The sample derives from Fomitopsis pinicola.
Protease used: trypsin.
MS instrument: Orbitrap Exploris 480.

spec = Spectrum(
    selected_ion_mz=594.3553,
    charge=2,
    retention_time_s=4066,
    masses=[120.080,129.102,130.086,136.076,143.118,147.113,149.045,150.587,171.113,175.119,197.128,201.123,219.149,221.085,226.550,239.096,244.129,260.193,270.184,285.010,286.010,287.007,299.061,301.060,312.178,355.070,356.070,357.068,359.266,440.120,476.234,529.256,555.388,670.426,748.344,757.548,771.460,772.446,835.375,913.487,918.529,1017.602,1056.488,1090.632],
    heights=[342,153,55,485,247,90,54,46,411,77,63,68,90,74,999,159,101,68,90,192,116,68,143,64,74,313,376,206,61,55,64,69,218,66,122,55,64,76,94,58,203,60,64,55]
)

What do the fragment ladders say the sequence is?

With m/z 594.3553 and charge 2+, the precursor has a neutral mass of 1186.696 Da.

From a start of water plus a proton (19.018), the y ions read from the C-terminal end:
y1 147.113: +128.095 = K
y2 260.193: +113.080 = L/I
y3 359.266: +99.073 = V
y5 555.388: +196.122 = a mass that would fit P + V
y6 670.426: +115.038 = D
y7 771.460: +101.034 = T
y8 918.529: +147.069 = F
y9 1017.602: +99.073 = V
Last y ion to MH+: 170.10 = a mass that would fit A + V, or G + L/I

b fragments, read from the N-terminus, starting with one proton (1.007):
b2 171.113: +170.106 = a mass that would fit A + V, or G + L/I
b3 270.184: +99.071 = V

That gives [170.106 Da]VFTD[196.122 Da]VLK; these steps do not settle the rest. Read L as L or I.

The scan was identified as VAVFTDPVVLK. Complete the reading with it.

VA weighs 170.106, for the gap of 170.106.
PV weighs 196.121, for the gap of 196.122.
The whole peptide comes to 1186.696 Da, against 1186.696 measured.

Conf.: 99%
Marked peaks:
Imm-F 120.08
y1-H2O 129.10
y1-NH3 130.09
a2 143.12
y1 147.11
b2 171.11
y2 260.19
b3 270.18
y3 359.27
y5 555.39
y6 670.43
y7 771.46
y8 918.53
y9 1017.60